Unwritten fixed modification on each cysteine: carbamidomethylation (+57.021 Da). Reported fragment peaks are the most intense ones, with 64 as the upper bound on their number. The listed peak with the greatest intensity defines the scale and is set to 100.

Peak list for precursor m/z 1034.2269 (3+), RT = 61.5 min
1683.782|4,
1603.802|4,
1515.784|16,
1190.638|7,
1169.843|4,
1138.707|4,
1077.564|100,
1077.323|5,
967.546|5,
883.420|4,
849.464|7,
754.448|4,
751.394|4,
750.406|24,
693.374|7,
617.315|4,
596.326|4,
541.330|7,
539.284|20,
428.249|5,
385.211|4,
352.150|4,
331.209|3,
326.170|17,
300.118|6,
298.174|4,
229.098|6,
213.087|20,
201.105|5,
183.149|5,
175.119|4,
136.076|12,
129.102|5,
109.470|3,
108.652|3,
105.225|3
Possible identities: {"KADIINVVNGPITYSPDILPMVGPHQGVR": 0.90}
PTMs: none | Monoisotopic mass: 3099.6539 Da | Precursor mass error: +1.6 ppm | Organism: Homo sapiens | Neutral mass: 3099.659 Da
Fragment matches: imm. Y at 136.076, y1 at 175.119, int(PM-28) at 201.105, int(PD) at 213.087, int(PM) at 229.098, int(SPD) at 300.118, int(PDI) at 326.170, y3 at 331.209, int(TYS) at 352.150, b4 at 428.249, y10^2 at 539.284, b5 at 541.330, y5 at 596.326, y6 at 693.374, y7 at 750.406, b7 at 754.448, y8 at 849.464, b9 at 967.546, y10 at 1077.564, y11 at 1190.638, y14 at 1515.784

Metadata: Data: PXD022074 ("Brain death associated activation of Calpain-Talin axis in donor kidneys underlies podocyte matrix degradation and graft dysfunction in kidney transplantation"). Origin (species): Homo sapiens. Conditions of this sample: run type: fraction series; material: kidney cortex biopsy, pooled; fraction: gel slice 08. The sample was digested using trypsin. Spectra from Q Exactive HF.